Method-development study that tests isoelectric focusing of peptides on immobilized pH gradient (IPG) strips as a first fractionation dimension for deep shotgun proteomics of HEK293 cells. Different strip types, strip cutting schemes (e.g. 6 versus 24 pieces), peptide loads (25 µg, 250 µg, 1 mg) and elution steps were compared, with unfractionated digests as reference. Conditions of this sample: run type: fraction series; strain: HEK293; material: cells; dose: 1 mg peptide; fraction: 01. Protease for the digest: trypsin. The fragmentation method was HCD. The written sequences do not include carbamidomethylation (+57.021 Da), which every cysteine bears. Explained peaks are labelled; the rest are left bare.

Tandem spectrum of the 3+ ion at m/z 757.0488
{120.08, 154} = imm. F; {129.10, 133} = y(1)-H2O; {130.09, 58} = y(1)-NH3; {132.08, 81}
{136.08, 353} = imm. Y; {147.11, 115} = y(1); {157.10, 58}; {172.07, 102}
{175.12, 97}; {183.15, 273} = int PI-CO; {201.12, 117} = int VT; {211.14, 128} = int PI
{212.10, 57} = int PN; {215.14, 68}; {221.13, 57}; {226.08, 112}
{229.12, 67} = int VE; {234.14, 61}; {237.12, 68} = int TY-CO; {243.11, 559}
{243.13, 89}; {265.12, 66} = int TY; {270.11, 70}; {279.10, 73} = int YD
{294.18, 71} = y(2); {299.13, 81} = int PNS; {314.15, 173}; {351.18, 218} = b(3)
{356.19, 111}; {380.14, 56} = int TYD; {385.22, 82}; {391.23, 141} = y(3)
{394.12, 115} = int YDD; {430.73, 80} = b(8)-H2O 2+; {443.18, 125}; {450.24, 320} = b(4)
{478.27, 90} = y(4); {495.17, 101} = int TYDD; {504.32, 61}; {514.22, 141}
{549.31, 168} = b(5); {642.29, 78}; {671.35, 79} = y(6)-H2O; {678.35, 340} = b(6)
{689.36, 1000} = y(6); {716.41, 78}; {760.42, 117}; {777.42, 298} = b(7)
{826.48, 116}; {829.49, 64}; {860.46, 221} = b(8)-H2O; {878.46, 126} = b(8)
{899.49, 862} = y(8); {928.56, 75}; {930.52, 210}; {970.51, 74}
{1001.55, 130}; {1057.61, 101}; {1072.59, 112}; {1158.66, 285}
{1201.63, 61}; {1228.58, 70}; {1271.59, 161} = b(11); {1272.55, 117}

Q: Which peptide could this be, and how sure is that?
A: {"(carb)-GLHVVEVTYDDVPIPNSPFK": "99%"}